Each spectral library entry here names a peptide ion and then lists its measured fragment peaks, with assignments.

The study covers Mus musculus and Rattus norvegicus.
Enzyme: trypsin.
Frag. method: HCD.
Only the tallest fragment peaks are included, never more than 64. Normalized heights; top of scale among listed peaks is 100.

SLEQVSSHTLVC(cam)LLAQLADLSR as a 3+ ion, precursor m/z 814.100
101.072 9 imm Q
110.071 13 imm H
120.081 22
129.102 12
129.709 9
133.043 27 imm C(cam)
147.113 9
171.112 9
173.128 23 a2
175.119 17 y1
188.268 9
199.107 10
201.122 21 b2
246.126 13
256.126 10
262.149 16 y2
297.155 10
302.392 53
375.235 34 y3
490.260 29 y4
527.781 12
561.298 61 y5
591.305 17 b11 2+
626.321 13 b6-H2O
674.381 41 y6
730.712 10
750.398 10
785.397 15
802.440 56 y7
803.428 14
855.488 12
873.476 100 y8
986.557 40 y9
1035.542 13
1074.209 12
1082.548 22 b10
1083.529 15
1181.616 33 b11
1182.602 17 b11 isotope
1341.651 23 b12
1454.682 15
Posterior probability: 99%

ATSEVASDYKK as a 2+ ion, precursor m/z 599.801
100.076 23
110.071 7
127.086 8
129.102 54 y1-H2O
130.086 15 y1-NH3
145.097 44 a2
147.112 22 y1
155.081 15 b2-H2O
171.076 9 internal TS-H2O
173.091 34 b2
189.087 17 internal TS
211.631 14
211.654 12
217.081 35 internal SE
224.102 10
242.113 19 b3-H2O
264.996 6
274.101 8 internal ASD
275.206 10 y2
292.163 13 internal YK
300.119 12
302.382 22
316.150 14 internal SEV
325.667 6
343.156 9
353.143 8
371.155 22 b4-H2O
373.169 7 internal VASD
389.165 15 b4
405.723 8 y7 2+
437.165 6 internal ASDY
438.271 13 y3
461.239 7 y8-H2O 2+
470.232 9 y8 2+
486.264 8
504.749 12 y9-H2O 2+
513.756 22 y9 2+
543.277 7
553.298 7 y4
564.288 12 y10 2+
571.359 10
577.300 12
581.795 8
590.784 18 precursor-H2O 2+
640.327 34 y5
711.365 100 y6
720.486 7
810.429 72 y7
939.469 27 y8
954.487 8
1026.507 68 y9
Posterior probability: 99%